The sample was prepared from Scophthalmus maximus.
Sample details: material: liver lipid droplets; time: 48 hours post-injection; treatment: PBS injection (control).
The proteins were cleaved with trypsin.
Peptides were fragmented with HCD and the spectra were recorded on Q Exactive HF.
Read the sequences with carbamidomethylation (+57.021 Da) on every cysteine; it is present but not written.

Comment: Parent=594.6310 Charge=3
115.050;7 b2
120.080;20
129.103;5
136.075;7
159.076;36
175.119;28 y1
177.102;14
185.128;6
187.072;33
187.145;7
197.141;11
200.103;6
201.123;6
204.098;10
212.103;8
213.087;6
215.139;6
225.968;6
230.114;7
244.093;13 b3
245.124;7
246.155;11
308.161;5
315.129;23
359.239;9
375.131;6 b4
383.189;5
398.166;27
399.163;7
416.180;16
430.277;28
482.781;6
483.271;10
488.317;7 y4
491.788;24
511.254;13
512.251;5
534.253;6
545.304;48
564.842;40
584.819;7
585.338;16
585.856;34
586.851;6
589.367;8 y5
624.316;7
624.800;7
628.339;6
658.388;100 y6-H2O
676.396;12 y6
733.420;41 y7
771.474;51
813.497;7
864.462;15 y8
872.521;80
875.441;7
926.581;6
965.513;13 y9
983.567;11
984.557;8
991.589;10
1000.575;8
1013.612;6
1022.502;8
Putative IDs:
* GGEMVETLTMGSTSLIR (0.99)
Elemental formula: C73H128N20O27S2 | Calculated monoisotopic mass: 1780.8699 Da | Error: +0.7 ppm | Bonds covered: 10 of 16 | Measured neutral mass: 1780.871 Da
Likely also present: DAQTLLDAIAR, 2+, precursor 593.83. Ions: b2 187.07, y2 246.16, b3 315.13, y3 359.24, b4 416.18, y4 430.28, y5 545.30, y7 771.47, y8 872.52, y9 1000.58